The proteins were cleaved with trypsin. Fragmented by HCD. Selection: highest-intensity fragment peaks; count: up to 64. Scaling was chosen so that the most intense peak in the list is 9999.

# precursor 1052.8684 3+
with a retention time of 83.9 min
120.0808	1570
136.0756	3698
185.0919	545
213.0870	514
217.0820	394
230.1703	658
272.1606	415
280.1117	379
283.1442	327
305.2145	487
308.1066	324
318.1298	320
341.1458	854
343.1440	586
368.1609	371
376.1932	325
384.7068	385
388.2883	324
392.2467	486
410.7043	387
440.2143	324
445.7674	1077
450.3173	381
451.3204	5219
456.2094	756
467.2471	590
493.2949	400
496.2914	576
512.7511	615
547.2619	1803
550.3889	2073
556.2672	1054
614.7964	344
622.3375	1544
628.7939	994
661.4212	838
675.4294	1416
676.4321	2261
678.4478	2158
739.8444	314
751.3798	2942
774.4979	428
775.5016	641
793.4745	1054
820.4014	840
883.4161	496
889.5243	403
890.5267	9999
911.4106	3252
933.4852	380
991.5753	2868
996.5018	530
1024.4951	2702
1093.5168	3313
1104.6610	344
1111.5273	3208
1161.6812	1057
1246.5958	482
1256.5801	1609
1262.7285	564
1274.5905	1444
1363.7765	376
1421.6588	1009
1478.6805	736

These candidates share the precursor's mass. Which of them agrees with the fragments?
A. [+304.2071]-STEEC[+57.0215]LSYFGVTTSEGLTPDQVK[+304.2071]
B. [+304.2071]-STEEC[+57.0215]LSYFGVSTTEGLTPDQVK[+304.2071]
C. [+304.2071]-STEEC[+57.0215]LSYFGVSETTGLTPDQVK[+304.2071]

Choice C, [+304.2071]-STEEC[+57.0215]LSYFGVSETTGLTPDQVK[+304.2071].

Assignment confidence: 0.99
Marked peaks: 120.0808 = Imm-F, 136.0756 = Imm-Y, 185.0919 = int. PD-CO, 213.0870 = int. PD, 217.0820 = int. SE, 272.1606 = int. TGL, 305.2145 = whole tag, 318.1298 = int. SET, 341.1458 = int. PDQ, 368.1609 = int. YFG, 392.2467 = b1, 440.2143 = int. PDQV, 445.7674 = y5(2+), 451.3204 = y1, 493.2949 = b2, 496.2914 = y6(2+), 550.3889 = y2, 622.3375 = b3, 661.4212 = y3-NH3, 678.4478 = y3, 751.3798 = b4, 793.4745 = y4, 883.4161 = a5, 890.5267 = y5, 911.4106 = b5, 991.5753 = y6, 996.5018 = a6, 1024.4951 = b6, 1093.5168 = b7-H2O, 1104.6610 = y7, 1111.5273 = b7, 1161.6812 = y8, 1246.5958 = a8, 1256.5801 = b8-H2O, 1262.7285 = y9, 1274.5905 = b8, 1363.7765 = y10, 1421.6588 = b9, 1478.6805 = b10